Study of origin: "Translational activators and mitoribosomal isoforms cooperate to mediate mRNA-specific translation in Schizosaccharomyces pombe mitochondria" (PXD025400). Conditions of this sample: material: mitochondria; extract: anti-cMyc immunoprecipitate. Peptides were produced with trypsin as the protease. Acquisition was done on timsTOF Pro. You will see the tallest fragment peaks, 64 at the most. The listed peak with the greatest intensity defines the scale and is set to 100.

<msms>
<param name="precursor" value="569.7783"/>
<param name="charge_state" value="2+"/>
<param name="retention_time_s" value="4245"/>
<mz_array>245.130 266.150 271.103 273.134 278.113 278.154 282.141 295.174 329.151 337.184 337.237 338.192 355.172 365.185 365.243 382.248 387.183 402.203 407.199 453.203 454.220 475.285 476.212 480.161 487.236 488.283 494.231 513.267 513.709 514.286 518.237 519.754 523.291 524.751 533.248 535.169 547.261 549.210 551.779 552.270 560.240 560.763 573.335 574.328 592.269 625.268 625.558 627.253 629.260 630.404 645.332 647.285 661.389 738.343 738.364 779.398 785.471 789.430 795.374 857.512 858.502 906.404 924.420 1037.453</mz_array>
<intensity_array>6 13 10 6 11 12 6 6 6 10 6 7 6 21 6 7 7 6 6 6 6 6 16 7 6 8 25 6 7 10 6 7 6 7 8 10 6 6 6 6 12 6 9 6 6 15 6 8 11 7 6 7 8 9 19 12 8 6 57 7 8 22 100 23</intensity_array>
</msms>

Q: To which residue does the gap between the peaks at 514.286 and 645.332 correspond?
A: The match is methionine (M): gap 131.046, residue mass 131.040.

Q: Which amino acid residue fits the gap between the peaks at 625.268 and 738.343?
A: A difference of 113.075 is observed; it matches leucine or isoleucine (L/I), residue mass 113.084.

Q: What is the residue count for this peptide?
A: Length: 10 residues.

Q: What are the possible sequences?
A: TLEGLMESMK
Conf.: very high, 99%

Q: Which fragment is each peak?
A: 278.154 is y2 | 365.185 is y3 | 494.231 is y4 | 625.268 is y5 | 738.343 is y6 | 795.374 is y7 | 924.420 is y8 | 514.286 is b5 | 645.332 is b6 | 476.212 is y4-H2O | 906.404 is y8-H2O | 560.763 is p-H2O^2 | 245.130 is internal-LM

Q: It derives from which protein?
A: ER membrane protein complex subunit 3 (SPBC1711.03, Q9P787), residues 108 to 117.

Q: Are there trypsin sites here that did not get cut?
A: Count: 0.

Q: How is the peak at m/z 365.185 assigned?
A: The peak at m/z 365.185 is the ion y3, which here means the last 3 residues (SMK), charge 1+.

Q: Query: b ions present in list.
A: b5 and b6.